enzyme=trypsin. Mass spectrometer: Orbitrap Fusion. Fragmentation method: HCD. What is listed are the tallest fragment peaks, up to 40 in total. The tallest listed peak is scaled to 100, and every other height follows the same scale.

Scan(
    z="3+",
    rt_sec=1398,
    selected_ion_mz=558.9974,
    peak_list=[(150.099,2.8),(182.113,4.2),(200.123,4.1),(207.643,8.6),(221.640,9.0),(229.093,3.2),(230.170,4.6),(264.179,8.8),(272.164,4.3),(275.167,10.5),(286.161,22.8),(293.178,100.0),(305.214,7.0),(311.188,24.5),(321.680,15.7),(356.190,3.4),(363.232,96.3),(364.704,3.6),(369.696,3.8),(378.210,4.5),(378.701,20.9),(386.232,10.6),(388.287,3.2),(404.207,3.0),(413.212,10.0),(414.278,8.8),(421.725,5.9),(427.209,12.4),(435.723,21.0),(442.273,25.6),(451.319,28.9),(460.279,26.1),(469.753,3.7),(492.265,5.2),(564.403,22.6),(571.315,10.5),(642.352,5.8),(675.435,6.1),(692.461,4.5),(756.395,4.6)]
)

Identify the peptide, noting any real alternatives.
{"[TMTpro]-HEANNLQLK[TMTpro]": "99%"}

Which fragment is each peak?
221.640 → b1++
286.161 → b2++
305.214 → cleaved tag
321.680 → b3++
356.190 → internal-NLQ
369.696 → b4-H2O++
378.701 → b4++
413.212 → internal-ANNL
414.278 → a1
427.209 → b5-NH3++
435.723 → b5++
442.273 → b1
451.319 → y1
492.265 → b6++
564.403 → y2
571.315 → b2
642.352 → b3
675.435 → y3-NH3
692.461 → y3
756.395 → b4